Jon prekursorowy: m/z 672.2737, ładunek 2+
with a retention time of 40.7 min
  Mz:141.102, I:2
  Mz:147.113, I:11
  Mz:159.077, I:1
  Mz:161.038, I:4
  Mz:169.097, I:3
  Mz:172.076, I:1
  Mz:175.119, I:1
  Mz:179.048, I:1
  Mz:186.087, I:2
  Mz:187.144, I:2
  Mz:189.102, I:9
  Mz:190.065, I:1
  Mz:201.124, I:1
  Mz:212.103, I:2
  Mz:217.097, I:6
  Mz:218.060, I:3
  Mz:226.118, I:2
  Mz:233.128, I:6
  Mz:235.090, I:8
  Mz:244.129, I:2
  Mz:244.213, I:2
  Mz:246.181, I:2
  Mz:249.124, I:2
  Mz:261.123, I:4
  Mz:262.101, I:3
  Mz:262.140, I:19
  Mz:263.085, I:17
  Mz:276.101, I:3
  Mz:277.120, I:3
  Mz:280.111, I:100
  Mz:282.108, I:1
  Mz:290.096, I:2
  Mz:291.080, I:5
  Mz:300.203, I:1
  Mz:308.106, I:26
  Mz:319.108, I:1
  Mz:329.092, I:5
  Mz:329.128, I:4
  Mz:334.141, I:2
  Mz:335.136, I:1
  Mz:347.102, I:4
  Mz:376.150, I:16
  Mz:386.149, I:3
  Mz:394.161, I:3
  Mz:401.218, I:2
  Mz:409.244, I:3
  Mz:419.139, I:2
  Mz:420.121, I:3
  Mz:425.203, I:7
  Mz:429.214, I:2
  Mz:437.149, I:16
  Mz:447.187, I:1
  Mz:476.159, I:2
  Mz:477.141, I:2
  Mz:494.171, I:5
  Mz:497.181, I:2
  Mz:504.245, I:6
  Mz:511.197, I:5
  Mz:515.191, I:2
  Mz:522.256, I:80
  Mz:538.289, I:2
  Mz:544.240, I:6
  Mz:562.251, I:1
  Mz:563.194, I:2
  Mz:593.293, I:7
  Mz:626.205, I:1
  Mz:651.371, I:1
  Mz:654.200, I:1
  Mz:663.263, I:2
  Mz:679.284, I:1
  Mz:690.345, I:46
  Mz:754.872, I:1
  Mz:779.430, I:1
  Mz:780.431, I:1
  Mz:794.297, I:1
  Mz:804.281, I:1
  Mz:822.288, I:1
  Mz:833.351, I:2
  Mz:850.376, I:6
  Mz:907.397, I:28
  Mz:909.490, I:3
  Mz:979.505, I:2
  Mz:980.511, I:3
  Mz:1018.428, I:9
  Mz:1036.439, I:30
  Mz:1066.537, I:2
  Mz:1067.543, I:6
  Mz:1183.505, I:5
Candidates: {"C(+57.02)FEGC(+57.02)PAPYDK": "almost certain"}
PTMs: carbamidomethylation on C1 and carbamidomethylation on C5 | Precursor mass error: +0.5 ppm | Matched intensity: 80% | Bonds covered: 10 of 10 | Measured neutral mass: 1342.533 Da
Fragment ions:
  147.113 y1
  262.140 y2
  425.203 y3
  522.256 y4
  593.293 y5
  690.345 y6
  850.376 y7
  907.397 y8
  1036.439 y9
  1183.505 y10
  308.106 b2
  437.149 b3
  494.171 b4
  654.200 b5
  822.288 b7
  244.129 y2-H2O
  504.245 y4-H2O
  833.351 y7-NH3
  1018.428 y9-H2O
  290.096 b2-H2O
  419.139 b3-H2O
  476.159 b4-H2O
  804.281 b7-H2O
  280.111 a2
  626.205 a5
  794.297 a7
  663.263 p-H2O²⁺
  141.102 internal PA-CO
  169.097 internal PA
  190.065 internal GC(+57.02)-CO
  218.060 internal GC(+57.02)
  233.128 internal PY-CO
  249.124 internal FE-CO
  261.123 internal PY
  277.120 internal FE
  329.092 internal EGC(+57.02)-H2O
  329.128 internal C(+57.02)PA
  334.141 internal FEG
  347.102 internal EGC(+57.02)
  376.150 internal PYD
  386.149 internal GC(+57.02)PA
  429.214 internal PAPY
  447.187 internal APYD
  544.240 internal PAPYD
Probable second peptide in the scan: AGM(+15.99)SAEQIEYVK, charge 2, m/z 671.32; its peaks: y2 246.181, b3 276.101, y3 409.244, y4 538.289, y5 651.371, y6 779.430, y8 979.505, y9 1066.537

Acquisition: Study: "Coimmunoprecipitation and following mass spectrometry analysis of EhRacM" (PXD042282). Sampled organism(s): Entamoeba histolytica HM-1:IMSS. Recorded for this sample: strain: HM-1:IMSS; material: trophozoites; genotype: HA-EhRacM overexpression; treatment: DSP crosslinking; medium: BIS medium; extract: anti-HA co-immunoprecipitation eluate. Protein cleavage by trypsin. Instrument used: Orbitrap Fusion Lumos.